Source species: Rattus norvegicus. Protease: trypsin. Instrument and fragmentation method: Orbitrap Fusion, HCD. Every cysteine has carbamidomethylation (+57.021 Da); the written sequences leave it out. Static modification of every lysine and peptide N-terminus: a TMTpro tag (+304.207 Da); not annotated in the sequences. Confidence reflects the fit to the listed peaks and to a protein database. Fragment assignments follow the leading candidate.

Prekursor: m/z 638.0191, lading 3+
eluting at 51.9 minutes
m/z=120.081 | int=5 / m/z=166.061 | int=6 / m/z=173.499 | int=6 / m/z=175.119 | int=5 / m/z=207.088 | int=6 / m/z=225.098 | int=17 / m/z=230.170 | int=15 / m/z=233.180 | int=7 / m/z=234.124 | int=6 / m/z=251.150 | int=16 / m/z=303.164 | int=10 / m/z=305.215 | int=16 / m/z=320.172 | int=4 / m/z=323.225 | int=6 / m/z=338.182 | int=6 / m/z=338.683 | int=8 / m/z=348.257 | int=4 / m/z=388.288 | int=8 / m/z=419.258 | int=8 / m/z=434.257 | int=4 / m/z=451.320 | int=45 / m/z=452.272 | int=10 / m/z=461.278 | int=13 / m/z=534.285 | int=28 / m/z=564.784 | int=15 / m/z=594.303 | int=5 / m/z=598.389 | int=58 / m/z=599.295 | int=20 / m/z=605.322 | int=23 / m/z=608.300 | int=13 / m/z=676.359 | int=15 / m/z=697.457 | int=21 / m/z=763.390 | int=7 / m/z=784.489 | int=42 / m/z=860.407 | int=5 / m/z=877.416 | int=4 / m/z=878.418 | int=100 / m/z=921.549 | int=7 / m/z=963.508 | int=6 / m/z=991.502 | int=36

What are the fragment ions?
y1 +K 451.320 | y2 +F 598.389 | y3 +V 697.457 | y4 +S 784.489 | y5 +H 921.549 | y5^2 461.278 | b1 +N 419.258 | b2 +D 534.285 | b3 +A 605.322 | b4 +A 676.359 | b5 +S 763.390 | b6 +D 878.418 | b7 +I 991.502 | b8^2 +H 564.784 | b9^2 +S 608.300 | y5-H2O^2 452.272 | b6-H2O 860.407 | b9-H2O^2 599.295 | a7 963.508 | internal HS-H2O 207.088 | internal HS 225.098 | internal IH 251.150 | internal IHS-H2O 320.172 | internal IHS 338.182 | imm. F 120.081 | cleaved tag 305.215

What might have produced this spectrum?
1. NDAASDIHSVFK 0.99

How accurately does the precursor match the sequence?
theoretical_mz=638.0189; error=+0.4 ppm.

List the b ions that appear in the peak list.
b1, b2, b3, b4, b5, b6, b7, b8 and b9.

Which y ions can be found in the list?
y1, y2, y3, y4 and y5.

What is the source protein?
CST complex subunit STN1 (Stn1, Q6AYD2), residues 266 to 277.